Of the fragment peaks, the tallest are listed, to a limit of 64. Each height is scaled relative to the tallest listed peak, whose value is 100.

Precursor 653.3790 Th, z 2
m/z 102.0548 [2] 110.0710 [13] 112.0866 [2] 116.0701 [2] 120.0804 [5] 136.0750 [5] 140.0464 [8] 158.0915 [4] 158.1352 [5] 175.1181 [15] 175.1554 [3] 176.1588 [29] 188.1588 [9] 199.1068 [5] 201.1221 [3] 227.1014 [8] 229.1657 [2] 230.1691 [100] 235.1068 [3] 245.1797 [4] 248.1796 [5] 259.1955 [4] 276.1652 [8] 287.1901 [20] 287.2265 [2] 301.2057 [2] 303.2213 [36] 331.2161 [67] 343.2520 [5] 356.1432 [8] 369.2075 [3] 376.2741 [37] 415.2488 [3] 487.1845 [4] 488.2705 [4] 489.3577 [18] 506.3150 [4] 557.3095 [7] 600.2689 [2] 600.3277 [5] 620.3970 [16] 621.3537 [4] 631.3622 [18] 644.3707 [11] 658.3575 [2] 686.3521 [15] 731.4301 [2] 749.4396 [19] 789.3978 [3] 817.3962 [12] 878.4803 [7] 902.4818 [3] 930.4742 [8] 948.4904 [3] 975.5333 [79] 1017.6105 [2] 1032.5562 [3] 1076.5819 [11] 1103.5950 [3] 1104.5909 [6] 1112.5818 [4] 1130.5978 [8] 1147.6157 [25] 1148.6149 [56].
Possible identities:
1. [+229.1629]-TPEEMLK[+229.1629] 99%
Modified residues: a TMT 6/10/11-plex tag on the N-terminus and a TMT 6/10/11-plex tag on K7 | Monoisotopic mass: 1304.7416 Da | Precursor mass error: +1.4 ppm | Bond coverage: 6 of 6 | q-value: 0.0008 | Neutral mass: 1304.743 Da
Ion assignments:
immonium E	102.0548
int. PE-CO	199.1068
int. PE	227.1014
cleaved tag	230.1691
a1	303.2213
b1	331.2161
int. PEE	356.1432
y1	376.2741
int. PEEM	487.1845
y6^2	488.2705
y2	489.3577
b3	557.3095
int. PEEML	600.2689
y3	620.3970
p-H2O^2	644.3707
a4	658.3575
b4	686.3521
y4-H2O	731.4301
y4	749.4396
a5	789.3978
b5	817.3962
y5	878.4803
a6	902.4818
b6	930.4742
y6	975.5333

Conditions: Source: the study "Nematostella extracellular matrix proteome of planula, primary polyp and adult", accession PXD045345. Origin (species): Nematostella vectensis. Recorded for this sample: material: decellularized mesoglea (extracellular matrix). Digestion of the proteins employed trypsin. Instrument | Q Exactive.